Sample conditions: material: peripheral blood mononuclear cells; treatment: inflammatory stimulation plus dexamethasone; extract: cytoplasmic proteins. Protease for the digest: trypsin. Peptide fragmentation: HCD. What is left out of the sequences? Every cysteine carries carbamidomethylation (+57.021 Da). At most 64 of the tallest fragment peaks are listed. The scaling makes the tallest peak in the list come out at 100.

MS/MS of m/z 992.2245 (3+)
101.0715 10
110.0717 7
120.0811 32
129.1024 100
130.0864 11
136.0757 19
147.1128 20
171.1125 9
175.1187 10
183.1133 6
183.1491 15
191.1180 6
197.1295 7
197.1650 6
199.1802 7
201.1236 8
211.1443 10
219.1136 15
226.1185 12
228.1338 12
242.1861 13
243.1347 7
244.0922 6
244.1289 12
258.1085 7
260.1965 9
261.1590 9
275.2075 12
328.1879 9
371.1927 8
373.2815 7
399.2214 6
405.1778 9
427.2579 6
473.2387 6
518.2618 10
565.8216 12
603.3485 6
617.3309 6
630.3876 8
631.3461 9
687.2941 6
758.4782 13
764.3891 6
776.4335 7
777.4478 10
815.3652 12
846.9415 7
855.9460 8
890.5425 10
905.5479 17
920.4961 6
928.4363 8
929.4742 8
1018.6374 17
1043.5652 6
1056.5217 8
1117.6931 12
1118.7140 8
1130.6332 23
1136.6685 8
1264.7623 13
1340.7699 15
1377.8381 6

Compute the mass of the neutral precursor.
2973.652 Da = 3 × (m/z − 1.00728).

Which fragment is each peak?
101.0715,immonium Q
120.0811,immonium F
129.1024,y1-H2O
130.0864,y1-NH3
147.1128,y1
171.1125,b2
228.1338,b3
258.1085,int GAE
275.2075,y2
371.1927,int GAEI
405.1778,int FGAE
427.2579,int AEIL
687.2941,b7
758.4782,y7
815.3652,b8
846.9415,b16-H2O²⁺
855.9460,b16²⁺
905.5479,y8
920.4961,b17-H2O²⁺
928.4363,b9
929.4742,b17²⁺
1018.6374,y9
1056.5217,b10
1117.6931,y10
1264.7623,y11
1377.8381,y12

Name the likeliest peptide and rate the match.
#1 LGGSQEDQIKNAIDKLFVLFGAEILKK (firm, 99%)

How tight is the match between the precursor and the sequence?
With a calculated m/z of 992.2252, the error comes to -0.8 ppm.

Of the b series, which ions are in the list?
b2, b3, b7, b8, b9, b10, b16 and b17.

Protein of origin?
Transaldolase (TALDO1, P37837), residues 72 to 98.

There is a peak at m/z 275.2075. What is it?
The m/z 275.2075 peak is y2, meaning the last 2 residues (KK), charge 1+.